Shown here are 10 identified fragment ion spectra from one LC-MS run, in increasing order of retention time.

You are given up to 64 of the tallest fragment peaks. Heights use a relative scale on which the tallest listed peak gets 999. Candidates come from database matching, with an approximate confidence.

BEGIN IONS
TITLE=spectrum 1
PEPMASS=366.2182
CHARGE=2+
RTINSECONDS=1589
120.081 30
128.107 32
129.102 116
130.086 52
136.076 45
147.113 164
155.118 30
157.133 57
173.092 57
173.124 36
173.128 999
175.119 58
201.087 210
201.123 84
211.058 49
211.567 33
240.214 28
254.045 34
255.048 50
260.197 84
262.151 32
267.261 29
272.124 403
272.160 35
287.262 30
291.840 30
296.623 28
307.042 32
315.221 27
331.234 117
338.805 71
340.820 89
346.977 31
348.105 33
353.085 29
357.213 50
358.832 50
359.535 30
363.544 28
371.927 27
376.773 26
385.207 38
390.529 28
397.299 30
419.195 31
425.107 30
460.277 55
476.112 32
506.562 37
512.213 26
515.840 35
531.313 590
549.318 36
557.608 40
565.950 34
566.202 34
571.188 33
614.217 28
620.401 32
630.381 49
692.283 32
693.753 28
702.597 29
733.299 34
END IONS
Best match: TVAEAIK
Estimated probability: 99%
Other contenders: none
Bond coverage: 6 of 6; Order not fixed by the main ion series: none
Identified fragments:
y1-H2O: 129.10
y1-NH3: 130.09
y1: 147.11
int AE-CO: 173.09
a2: 173.13
int AE: 201.09
b2: 201.12
y2: 260.20
int AEA: 272.12
b3: 272.16
y3: 331.23
precursor-H2O++: 357.21
int AEAI: 385.21
y4: 460.28
y5: 531.31
y6: 630.38

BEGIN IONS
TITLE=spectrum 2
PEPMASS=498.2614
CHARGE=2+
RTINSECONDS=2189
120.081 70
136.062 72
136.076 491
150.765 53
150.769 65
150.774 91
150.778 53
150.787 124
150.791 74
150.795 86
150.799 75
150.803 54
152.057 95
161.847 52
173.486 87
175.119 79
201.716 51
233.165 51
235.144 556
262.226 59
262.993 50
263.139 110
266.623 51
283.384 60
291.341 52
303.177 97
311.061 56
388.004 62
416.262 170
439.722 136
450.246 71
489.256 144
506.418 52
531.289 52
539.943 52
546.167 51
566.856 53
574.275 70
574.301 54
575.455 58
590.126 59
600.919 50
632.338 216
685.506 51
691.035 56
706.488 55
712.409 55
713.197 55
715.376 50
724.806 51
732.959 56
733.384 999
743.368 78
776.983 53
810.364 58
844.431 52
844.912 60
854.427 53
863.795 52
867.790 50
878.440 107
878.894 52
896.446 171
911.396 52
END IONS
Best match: VYTTDIQR
Estimated probability: 99%
Other contenders: none
Bond coverage: 7 of 7; Order not fixed by the main ion series: none
Identified fragments:
immonium Y: 136.08
y1: 175.12
a2: 235.14
b2: 263.14
y2: 303.18
y3: 416.26
y7-H2O++: 439.72
precursor-H2O++: 489.26
y4: 531.29
y5: 632.34
y6-H2O: 715.38
y6: 733.38
y7-H2O: 878.44
y7: 896.45

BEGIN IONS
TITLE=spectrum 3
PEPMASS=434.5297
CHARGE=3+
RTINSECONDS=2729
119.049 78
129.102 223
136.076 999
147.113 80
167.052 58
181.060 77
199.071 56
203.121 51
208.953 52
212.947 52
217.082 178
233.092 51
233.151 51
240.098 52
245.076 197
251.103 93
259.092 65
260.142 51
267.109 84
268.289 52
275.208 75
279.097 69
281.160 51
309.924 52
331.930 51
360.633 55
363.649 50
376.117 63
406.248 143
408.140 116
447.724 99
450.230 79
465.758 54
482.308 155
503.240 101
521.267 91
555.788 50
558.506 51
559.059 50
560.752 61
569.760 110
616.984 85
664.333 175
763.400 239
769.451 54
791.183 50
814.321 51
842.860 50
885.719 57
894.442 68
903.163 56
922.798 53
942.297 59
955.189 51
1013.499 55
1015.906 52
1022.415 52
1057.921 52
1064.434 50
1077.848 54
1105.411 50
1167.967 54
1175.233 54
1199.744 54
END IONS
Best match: YDEMVEEMKK
Estimated probability: 99%
Other contenders: none
Bond coverage: 8 of 9; Order not fixed by the main ion series: none
Identified fragments:
y1-H2O: 129.10
immonium Y: 136.08
y1: 147.11
int DE-CO: 217.08
int DE: 245.08
a2: 251.10
int EE: 259.09
int MK: 260.14
y2: 275.21
b2: 279.10
int DEM: 376.12
y3: 406.25
b3: 408.14
y7++: 447.72
y8-H2O++: 503.24
y9-H2O++: 560.75
y9++: 569.76
y5: 664.33
y6: 763.40
y7: 894.44

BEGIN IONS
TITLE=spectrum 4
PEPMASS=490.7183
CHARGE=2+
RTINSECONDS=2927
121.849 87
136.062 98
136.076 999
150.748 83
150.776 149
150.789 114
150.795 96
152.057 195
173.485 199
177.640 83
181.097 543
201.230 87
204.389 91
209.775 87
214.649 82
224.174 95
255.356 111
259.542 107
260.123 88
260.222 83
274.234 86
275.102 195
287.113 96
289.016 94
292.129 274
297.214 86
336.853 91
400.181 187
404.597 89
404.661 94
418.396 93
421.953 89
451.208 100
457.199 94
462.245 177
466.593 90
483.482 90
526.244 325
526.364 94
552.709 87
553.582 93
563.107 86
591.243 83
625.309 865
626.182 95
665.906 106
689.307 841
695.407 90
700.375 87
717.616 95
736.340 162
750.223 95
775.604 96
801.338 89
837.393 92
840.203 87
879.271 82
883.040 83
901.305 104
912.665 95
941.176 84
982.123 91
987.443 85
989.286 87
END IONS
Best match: YQYGM(ox)FR
Estimated probability: 90%
Other contenders: none
Bond coverage: 2 of 6; Order not fixed by the main ion series: Y1-Q2, G4-R7
Identified fragments:
immonium Y: 136.08
b2-NH3: 275.10
b2: 292.13
y4-CH4SO: 462.25
y4: 526.24
y5-CH4SO: 625.31
y5: 689.31

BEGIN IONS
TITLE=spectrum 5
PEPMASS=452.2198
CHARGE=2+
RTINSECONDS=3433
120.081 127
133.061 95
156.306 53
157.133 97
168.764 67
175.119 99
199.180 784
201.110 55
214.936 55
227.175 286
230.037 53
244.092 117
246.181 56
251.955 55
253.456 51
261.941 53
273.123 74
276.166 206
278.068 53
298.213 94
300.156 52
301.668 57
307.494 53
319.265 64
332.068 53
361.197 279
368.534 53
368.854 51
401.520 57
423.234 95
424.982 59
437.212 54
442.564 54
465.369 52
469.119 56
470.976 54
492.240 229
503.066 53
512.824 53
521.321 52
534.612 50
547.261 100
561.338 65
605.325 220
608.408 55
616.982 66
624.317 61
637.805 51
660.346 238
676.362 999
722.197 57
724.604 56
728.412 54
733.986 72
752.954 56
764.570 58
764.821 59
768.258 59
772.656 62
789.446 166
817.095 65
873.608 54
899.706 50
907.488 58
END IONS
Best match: DQLADWR
Estimated probability: 90%
Other contenders: none
Bond coverage: 4 of 6; Order not fixed by the main ion series: D1-Q2, A4-D5
Identified fragments:
y1: 175.12
b2: 244.09
y2: 361.20
y4: 547.26
y5: 660.35

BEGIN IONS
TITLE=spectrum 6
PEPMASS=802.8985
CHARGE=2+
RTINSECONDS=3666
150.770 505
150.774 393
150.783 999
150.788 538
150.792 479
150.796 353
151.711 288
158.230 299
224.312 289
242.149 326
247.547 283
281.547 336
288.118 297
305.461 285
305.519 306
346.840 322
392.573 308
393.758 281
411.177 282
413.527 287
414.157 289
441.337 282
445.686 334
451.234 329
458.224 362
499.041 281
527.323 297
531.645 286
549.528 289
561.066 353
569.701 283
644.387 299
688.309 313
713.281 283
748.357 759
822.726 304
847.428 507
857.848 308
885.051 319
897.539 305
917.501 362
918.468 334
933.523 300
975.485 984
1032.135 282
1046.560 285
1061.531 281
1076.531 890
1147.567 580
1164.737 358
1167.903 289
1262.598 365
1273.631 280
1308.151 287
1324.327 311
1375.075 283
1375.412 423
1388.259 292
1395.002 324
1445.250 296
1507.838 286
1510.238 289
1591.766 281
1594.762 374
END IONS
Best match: AAVTDATGAVSSAAADAR
Estimated probability: 90%
Other contenders: none
Bond coverage: 8 of 17; Order not fixed by the main ion series: A1-V3, S11-R18
Identified fragments:
b3: 242.15
int TDA: 288.12
b5: 458.22
y8: 748.36
y9: 847.43
y10: 918.47
y11: 975.49
y12: 1076.53
y13: 1147.57
y14: 1262.60

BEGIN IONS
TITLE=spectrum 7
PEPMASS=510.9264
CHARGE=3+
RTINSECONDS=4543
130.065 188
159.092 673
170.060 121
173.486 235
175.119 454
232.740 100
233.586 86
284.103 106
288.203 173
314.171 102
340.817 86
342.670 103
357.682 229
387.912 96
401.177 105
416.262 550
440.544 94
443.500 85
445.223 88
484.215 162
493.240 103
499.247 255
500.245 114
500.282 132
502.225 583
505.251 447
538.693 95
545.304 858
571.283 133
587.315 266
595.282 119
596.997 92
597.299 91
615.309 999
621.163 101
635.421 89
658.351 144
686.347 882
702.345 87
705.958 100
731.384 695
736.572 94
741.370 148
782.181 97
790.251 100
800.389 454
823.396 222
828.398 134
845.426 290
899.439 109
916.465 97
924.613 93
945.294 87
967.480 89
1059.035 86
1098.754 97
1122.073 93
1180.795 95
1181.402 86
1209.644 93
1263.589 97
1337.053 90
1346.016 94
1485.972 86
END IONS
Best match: RDETLANWEQLR
Estimated probability: 99%
Other contenders: none
Bond coverage: 9 of 11; Order not fixed by the main ion series: R1-E3
Identified fragments:
immonium W: 159.09
y1: 175.12
y2: 288.20
y5-NH3++: 357.68
b3: 401.18
y3: 416.26
b4-H2O: 484.22
b4: 502.23
precursor-NH3+++: 505.25
y4: 545.30
a5: 587.32
b5-H2O: 597.30
b5: 615.31
a6: 658.35
b6: 686.35
y5: 731.38
b7: 800.39
y6-NH3: 828.40
y6: 845.43
y7-NH3: 899.44
y7: 916.47

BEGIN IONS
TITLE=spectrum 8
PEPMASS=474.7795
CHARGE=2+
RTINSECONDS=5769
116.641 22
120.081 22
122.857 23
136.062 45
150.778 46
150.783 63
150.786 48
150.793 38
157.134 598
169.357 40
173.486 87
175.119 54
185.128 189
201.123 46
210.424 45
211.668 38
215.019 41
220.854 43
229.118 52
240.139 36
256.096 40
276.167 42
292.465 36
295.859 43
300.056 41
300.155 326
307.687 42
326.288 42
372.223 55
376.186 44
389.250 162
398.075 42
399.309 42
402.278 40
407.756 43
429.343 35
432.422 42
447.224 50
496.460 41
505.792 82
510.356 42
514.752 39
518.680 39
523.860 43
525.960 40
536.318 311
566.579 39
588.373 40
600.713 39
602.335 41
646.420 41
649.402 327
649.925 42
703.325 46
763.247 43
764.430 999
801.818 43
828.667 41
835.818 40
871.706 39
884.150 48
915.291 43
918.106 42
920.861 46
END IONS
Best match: ALDLFLTR
Estimated probability: 99%
Other contenders: none
Bond coverage: 6 of 7; Order not fixed by the main ion series: A1-L2
Identified fragments:
immonium F: 120.08
a2: 157.13
y1: 175.12
b2: 185.13
int LD-CO: 201.12
int LD: 229.12
y2: 276.17
b3: 300.16
y3-NH3: 372.22
int DLF: 376.19
y3: 389.25
y4: 536.32
y5: 649.40
y6: 764.43

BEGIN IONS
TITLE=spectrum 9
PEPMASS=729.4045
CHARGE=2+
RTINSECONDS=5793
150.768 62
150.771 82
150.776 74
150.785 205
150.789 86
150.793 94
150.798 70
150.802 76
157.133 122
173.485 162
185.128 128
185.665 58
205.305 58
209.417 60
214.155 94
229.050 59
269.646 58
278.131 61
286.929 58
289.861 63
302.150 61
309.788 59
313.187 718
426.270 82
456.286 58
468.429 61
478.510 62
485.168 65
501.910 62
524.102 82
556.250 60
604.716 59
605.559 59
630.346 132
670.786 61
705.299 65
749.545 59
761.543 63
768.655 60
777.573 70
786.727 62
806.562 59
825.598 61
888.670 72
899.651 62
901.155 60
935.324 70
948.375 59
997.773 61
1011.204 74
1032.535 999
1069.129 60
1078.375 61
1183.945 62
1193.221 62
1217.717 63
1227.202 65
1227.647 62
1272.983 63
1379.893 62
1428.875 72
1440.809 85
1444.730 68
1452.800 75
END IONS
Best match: ALQLPGFTPESVAK
Estimated probability: 90%
Other contenders: none
Bond coverage: 4 of 13; Order not fixed by the main ion series: A1-L2, P5-T8, P9-K14
Identified fragments:
a2: 157.13
b2: 185.13
int PGF: 302.15
b3: 313.19
b4: 426.27
y6: 630.35
y10: 1032.54

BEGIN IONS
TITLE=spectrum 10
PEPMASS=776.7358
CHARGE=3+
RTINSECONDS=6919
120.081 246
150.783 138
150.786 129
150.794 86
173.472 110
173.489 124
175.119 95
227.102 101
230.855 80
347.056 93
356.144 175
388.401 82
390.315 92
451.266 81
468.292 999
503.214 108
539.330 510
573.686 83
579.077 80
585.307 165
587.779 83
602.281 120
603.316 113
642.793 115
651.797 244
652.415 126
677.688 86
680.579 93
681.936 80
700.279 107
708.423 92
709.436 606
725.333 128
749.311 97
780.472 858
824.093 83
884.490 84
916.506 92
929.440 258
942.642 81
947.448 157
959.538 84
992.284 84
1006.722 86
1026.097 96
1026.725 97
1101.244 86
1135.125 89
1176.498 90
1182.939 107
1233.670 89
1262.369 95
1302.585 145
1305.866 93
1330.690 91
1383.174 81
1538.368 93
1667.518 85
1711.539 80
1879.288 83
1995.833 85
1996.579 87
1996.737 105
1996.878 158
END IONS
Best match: M(ox)ATLGLDQTPEEFVAGLAPPVR
Estimated probability: 90%
Other contenders: none
Bond coverage: 9 of 21; Order not fixed by the main ion series: M1-L6, D7-T9, P10-E12, F13-V14, P19-V21
Identified fragments:
immonium F: 120.08
y1: 175.12
int PE: 227.10
int PEE: 356.14
y4-NH3: 451.27
y4: 468.29
int PEEF: 503.21
y5: 539.33
b6-H2O: 585.31
int PEEFV: 602.28
b6: 603.32
y6: 652.42
y7: 709.44
y8: 780.47
b9-H2O: 929.44
b9: 947.45
b12: 1302.59

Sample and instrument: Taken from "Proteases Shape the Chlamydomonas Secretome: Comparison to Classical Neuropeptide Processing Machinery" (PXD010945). The material is from Chlamydomonas reinhardtii. Conditions of this sample: material: soluble secretome of mating gametes; extract: SDS-PAGE gel slice, tryptic digest. Peptides were generated by digestion with trypsin. Measurements were performed with Orbitrap Fusion as the instrument.